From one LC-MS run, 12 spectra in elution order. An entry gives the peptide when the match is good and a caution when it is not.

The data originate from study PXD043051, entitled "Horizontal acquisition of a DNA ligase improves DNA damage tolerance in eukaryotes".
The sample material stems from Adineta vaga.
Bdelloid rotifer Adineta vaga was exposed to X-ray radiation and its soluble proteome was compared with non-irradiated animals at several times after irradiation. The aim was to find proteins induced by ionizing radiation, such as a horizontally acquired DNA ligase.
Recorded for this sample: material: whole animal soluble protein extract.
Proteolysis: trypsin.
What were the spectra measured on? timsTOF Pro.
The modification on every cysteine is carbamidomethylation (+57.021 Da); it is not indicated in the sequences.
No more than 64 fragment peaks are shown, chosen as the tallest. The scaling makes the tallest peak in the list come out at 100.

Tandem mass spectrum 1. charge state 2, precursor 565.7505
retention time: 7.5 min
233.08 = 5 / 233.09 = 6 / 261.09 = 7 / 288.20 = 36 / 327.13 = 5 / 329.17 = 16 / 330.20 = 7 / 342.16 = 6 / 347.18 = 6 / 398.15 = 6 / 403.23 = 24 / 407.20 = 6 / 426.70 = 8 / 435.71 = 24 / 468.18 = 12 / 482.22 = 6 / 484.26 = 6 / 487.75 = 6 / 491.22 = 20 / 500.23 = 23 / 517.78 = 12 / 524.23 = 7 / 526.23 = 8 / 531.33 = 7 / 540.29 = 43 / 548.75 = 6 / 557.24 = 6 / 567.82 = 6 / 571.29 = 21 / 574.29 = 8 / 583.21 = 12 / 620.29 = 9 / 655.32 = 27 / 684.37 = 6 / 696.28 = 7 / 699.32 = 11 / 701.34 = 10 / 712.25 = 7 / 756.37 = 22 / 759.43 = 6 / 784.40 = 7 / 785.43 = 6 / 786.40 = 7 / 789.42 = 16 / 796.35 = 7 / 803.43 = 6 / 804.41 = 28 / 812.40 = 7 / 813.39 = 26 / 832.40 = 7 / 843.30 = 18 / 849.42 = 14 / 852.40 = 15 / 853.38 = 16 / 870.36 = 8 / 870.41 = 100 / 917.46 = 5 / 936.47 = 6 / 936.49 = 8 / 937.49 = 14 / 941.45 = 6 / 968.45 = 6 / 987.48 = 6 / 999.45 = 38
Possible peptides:
1. MEGGSEHDLR [98%]
Share of listed intensity explained: 52%
Bond coverage: 7 of 9
Fragment annotation: y(2) (288.20), y(3) (403.23), y(4) (540.29), y(6) (756.37), y(7) (813.39), y(7)++ (407.20), y(8) (870.41), y(8)++ (435.71), y(9) (999.45), y(9)++ (500.23), b(2) (261.09), b(8) (843.30), y(7)-NH3 (796.35), y(8)-H2O (852.40), y(8)-NH3 (853.38), y(8)-H2O++ (426.70), y(9)-H2O++ (491.22), a(2) (233.09), parent-NH3++ (557.24)

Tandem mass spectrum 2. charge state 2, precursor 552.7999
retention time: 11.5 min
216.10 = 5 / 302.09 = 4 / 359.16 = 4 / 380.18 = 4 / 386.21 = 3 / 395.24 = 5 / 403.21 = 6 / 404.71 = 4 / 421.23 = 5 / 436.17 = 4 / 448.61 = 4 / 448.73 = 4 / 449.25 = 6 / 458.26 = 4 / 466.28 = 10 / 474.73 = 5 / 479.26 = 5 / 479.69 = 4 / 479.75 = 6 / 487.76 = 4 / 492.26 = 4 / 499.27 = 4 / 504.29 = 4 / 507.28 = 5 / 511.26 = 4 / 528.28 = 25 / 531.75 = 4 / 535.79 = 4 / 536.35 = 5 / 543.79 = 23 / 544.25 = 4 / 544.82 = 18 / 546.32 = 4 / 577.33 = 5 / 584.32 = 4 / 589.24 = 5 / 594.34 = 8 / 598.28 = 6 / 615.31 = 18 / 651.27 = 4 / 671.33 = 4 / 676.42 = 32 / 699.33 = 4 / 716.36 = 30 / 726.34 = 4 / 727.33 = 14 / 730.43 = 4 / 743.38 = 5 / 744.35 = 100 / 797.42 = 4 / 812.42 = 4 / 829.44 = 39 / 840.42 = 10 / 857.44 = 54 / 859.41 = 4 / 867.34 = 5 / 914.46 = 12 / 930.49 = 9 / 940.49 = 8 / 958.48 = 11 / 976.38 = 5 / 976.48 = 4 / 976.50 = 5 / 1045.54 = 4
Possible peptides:
1. REIESEITK [75%]
Fragment annotation: y(5) (577.33), b(4) (528.28), b(5) (615.31), b(6) (744.35), b(7) (857.44), b(8) (958.48), b(8)++ (479.75), y(8)-H2O (930.49), b(4)-NH3 (511.26), b(5)-NH3 (598.28), b(6)-H2O (726.34), b(6)-NH3 (727.33), a(6) (716.36), a(7) (829.44), parent-H2O++ (543.79)

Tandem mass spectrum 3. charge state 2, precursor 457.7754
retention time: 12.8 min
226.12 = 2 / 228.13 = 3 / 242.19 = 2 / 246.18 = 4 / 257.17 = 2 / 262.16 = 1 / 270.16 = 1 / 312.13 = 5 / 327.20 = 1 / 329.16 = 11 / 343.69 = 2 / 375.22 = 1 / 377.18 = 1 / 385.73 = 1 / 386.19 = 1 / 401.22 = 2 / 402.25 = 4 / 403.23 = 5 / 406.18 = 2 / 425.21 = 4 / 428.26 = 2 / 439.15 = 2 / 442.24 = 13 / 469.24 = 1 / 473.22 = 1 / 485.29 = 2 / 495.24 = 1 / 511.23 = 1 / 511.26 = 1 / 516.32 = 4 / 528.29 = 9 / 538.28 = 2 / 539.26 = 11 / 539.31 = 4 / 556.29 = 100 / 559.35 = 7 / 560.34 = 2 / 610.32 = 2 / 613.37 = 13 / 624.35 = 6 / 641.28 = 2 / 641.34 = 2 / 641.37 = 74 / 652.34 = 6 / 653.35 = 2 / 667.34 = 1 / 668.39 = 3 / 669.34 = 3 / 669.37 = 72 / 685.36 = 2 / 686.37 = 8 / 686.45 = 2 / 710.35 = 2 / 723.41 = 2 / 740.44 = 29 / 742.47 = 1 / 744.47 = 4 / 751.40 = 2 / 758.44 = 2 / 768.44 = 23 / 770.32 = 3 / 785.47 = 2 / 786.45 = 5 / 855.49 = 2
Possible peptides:
1. RGDLNLVK [85%]
Share of listed intensity explained: 74%
Bond coverage: 6 of 7
Fragment annotation: y(2) (246.18), y(7) (758.44), b(3) (329.16), b(4) (442.24), b(5) (556.29), b(6) (669.37), b(7) (768.44), b(3)-NH3 (312.13), b(4)-NH3 (425.21), b(5)-H2O (538.28), b(5)-NH3 (539.26), b(6)-NH3 (652.34), a(5) (528.29), a(6) (641.37), a(7) (740.44), int LN (228.13), int NLV (327.20)

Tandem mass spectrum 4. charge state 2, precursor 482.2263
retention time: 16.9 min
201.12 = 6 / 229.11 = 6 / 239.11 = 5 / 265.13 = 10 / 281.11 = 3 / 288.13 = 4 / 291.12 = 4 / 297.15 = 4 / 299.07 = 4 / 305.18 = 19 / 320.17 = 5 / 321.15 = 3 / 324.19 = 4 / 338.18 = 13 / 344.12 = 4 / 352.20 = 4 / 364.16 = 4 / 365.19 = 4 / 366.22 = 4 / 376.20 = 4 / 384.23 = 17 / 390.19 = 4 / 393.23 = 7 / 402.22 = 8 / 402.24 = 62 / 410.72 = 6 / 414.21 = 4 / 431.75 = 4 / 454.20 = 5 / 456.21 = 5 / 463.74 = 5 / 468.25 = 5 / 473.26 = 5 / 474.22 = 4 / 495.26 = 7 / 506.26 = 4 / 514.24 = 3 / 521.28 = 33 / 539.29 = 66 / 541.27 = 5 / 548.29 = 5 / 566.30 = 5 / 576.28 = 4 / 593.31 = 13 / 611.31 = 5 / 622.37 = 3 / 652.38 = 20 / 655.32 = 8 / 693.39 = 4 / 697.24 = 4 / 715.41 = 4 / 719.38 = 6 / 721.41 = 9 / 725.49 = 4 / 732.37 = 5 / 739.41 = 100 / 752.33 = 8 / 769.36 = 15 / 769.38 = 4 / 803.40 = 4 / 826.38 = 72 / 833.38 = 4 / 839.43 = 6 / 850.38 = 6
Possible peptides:
1. HGNFDAFR [85%]
Share of listed intensity explained: 18%
Bond coverage: 5 of 7
Fragment annotation: y(3) (393.23), y(5) (655.32), y(6) (769.36), y(7) (826.38), b(4) (456.21), y(3)-NH3 (376.20), y(6)-NH3 (752.33), b(3)-H2O (291.12)

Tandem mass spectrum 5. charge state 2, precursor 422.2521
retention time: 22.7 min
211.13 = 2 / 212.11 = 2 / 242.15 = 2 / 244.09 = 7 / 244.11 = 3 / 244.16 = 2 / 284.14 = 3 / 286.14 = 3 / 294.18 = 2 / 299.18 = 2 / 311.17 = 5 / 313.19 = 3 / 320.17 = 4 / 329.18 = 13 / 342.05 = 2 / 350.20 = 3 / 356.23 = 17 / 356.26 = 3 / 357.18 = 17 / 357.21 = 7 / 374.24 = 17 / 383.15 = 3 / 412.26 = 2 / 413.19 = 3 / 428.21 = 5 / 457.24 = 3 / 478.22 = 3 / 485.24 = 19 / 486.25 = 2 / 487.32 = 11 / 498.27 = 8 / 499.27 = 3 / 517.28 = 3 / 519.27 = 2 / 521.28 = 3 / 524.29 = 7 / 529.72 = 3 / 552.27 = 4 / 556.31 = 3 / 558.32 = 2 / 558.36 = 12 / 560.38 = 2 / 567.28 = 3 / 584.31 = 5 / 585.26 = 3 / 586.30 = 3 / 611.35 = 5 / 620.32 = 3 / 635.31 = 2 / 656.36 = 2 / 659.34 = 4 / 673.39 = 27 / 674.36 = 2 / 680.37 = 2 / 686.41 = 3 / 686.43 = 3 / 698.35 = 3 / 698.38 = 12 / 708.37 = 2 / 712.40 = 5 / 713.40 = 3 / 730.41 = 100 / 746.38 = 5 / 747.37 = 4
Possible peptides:
1. IGDAIQVK [85%]
Share of listed intensity explained: 59%
Bond coverage: 5 of 7
Fragment annotation: y(3) (374.24), y(4) (487.32), y(4)++ (244.16), y(5) (558.36), y(6) (673.39), y(7) (730.41), b(3) (286.14), b(4) (357.18), y(3)-H2O (356.23), y(3)-NH3 (357.21), y(6)-NH3 (656.36), y(7)-H2O (712.40), a(4) (329.18), int IQ (242.15), int GDA (244.09), int AIQ (313.19), int AIQV (412.26), int DAIQ (428.21)

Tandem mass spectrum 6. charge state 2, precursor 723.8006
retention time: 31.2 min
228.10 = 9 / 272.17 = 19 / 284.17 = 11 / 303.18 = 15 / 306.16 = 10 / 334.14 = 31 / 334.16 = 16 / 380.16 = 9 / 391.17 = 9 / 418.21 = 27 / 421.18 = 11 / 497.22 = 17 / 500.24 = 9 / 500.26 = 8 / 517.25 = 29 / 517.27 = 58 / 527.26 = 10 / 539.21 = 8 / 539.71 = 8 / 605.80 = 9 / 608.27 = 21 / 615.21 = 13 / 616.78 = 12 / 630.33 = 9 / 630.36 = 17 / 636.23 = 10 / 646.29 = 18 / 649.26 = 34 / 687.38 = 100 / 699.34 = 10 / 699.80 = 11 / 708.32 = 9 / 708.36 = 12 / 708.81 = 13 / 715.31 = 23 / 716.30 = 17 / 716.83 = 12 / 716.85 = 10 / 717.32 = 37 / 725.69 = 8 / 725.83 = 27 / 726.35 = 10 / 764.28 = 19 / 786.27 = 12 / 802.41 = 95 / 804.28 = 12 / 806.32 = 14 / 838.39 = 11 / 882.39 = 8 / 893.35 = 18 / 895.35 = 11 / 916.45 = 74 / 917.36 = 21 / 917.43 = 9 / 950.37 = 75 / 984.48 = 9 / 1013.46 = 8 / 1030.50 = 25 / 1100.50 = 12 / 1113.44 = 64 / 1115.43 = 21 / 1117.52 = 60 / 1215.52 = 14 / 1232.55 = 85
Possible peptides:
1. FWYGSCEGNGNR [95%]
Share of listed intensity explained: 18%
Bond coverage: 6 of 11
Fragment annotation: y(5) (517.25), y(6) (646.29), y(7) (806.32), y(8) (893.35), y(9) (950.37), y(10) (1113.44), b(2) (334.16), b(3) (497.22), a(2) (306.16)

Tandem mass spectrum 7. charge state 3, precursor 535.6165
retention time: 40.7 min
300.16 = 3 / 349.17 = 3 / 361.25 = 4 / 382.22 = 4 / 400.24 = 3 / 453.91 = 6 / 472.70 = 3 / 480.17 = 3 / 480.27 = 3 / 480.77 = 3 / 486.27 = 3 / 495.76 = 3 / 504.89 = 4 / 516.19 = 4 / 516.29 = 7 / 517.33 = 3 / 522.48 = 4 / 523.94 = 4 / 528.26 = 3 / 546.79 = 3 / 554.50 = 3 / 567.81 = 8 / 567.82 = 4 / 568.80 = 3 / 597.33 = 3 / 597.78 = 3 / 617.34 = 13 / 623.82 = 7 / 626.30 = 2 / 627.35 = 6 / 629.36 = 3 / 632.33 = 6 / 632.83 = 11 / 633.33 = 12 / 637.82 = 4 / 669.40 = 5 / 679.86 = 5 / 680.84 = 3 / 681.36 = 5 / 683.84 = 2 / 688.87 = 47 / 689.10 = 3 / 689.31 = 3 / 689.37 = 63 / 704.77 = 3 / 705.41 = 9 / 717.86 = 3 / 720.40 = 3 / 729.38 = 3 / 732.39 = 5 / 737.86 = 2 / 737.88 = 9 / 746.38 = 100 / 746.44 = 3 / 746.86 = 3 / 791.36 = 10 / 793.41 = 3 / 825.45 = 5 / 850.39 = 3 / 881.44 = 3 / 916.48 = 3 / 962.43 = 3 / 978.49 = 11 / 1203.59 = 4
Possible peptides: none found

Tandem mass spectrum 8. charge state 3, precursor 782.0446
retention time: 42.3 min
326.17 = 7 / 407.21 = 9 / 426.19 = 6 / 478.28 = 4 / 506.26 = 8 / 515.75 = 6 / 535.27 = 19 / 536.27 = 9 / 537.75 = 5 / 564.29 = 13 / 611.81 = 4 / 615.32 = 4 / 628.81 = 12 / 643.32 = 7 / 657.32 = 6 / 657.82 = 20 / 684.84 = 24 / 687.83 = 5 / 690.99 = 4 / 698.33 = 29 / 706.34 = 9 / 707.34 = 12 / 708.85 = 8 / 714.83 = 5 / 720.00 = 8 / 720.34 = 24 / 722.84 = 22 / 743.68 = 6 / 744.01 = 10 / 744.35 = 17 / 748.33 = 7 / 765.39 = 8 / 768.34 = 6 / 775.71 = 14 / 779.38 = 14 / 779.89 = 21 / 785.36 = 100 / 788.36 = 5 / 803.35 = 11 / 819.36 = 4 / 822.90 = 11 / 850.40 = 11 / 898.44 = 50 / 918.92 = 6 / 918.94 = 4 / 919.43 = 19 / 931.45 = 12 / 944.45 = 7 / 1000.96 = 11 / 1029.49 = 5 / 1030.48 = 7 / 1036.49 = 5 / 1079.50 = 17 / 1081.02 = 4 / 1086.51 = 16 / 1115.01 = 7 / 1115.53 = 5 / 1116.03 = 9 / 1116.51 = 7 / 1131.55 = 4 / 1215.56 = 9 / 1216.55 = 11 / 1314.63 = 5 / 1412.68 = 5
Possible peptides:
1. IASAYHCKPVEGMISYQM[Oxidation]SR [80%]
Fragment annotation: y(12)++ (707.34), y(19)++ (1116.03), b(5) (506.26), b(6) (643.32), b(7) (803.35), b(8) (931.45), b(10)++ (564.29), b(11)++ (628.81), b(12)++ (657.32), b(13)++ (722.84), b(14)++ (779.38), b(15)++ (822.90), y(12)-H2O++ (698.33), a(6) (615.32), int PVE (326.17), b(14)++ isotope (779.89)

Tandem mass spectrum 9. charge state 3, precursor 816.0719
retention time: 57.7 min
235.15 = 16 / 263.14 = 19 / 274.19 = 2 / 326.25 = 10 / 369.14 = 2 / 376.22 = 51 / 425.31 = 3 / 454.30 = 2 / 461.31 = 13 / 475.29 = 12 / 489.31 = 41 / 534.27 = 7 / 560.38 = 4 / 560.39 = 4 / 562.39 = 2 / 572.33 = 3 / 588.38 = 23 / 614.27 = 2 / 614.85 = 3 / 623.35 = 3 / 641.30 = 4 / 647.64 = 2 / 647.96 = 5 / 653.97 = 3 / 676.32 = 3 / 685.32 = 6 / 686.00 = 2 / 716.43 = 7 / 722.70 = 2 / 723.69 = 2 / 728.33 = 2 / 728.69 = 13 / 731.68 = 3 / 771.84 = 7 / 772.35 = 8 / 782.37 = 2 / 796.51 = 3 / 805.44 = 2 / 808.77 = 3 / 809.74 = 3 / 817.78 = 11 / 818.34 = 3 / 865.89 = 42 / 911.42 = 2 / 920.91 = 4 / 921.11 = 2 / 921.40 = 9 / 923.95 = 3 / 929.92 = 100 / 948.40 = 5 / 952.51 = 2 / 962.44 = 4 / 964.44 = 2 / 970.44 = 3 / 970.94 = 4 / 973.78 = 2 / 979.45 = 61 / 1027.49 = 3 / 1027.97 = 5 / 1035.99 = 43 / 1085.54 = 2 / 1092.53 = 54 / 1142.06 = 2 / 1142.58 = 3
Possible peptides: no confident match

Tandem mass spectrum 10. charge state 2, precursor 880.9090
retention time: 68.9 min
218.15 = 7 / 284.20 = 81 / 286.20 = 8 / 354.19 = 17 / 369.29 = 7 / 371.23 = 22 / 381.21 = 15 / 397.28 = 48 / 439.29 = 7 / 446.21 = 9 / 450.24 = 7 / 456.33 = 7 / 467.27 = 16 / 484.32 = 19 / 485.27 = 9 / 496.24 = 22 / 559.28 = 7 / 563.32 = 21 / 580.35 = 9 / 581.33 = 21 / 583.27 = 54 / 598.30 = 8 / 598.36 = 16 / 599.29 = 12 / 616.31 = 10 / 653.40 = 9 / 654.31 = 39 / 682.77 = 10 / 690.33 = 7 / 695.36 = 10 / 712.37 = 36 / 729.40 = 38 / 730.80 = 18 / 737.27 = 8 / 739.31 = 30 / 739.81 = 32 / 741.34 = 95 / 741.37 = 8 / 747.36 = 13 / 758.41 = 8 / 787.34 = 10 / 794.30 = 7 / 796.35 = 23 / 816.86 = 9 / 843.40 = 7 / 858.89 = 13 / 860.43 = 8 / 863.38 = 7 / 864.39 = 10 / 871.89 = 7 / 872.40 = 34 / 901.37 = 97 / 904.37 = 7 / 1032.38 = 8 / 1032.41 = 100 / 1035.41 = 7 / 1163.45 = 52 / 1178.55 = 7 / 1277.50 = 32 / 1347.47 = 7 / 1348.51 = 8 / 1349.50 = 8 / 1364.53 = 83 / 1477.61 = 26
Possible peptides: no reliable match

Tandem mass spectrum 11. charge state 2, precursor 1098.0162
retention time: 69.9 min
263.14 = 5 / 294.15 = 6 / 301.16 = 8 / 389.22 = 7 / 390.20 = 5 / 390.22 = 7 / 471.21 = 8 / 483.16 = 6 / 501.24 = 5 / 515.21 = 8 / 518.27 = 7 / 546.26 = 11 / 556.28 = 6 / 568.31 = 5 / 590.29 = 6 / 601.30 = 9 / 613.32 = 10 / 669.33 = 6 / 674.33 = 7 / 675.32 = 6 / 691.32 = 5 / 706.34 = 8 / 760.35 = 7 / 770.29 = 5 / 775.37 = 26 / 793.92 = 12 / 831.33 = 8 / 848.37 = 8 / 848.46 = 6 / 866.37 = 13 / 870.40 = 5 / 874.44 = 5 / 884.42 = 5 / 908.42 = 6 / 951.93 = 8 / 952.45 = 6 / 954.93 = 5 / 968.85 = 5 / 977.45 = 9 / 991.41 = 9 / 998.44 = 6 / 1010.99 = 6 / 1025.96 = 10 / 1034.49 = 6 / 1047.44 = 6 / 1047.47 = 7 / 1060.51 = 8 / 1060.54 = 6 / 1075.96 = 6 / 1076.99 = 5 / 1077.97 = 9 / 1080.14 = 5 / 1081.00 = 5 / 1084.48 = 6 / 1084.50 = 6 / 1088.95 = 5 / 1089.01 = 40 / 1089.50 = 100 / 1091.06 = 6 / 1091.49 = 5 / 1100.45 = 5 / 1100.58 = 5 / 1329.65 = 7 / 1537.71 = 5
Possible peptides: unidentified

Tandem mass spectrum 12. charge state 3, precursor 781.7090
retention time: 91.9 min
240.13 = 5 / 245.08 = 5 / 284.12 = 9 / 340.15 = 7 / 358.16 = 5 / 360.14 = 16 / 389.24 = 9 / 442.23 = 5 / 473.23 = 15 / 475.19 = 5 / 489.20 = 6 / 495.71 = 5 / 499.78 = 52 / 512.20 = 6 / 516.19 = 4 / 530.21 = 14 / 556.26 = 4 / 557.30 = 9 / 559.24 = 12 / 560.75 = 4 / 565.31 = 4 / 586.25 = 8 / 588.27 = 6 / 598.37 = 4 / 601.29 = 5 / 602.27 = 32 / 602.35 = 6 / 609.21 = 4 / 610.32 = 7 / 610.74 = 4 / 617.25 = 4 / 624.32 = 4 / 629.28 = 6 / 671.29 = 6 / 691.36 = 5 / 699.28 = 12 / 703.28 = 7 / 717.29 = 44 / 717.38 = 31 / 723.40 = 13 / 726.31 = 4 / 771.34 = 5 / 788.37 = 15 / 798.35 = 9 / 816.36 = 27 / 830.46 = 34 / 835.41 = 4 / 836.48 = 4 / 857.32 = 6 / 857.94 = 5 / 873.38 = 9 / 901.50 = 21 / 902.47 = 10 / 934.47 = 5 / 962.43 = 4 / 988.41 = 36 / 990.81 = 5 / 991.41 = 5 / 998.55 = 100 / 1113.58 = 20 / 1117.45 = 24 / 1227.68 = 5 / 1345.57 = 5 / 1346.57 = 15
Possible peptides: unknown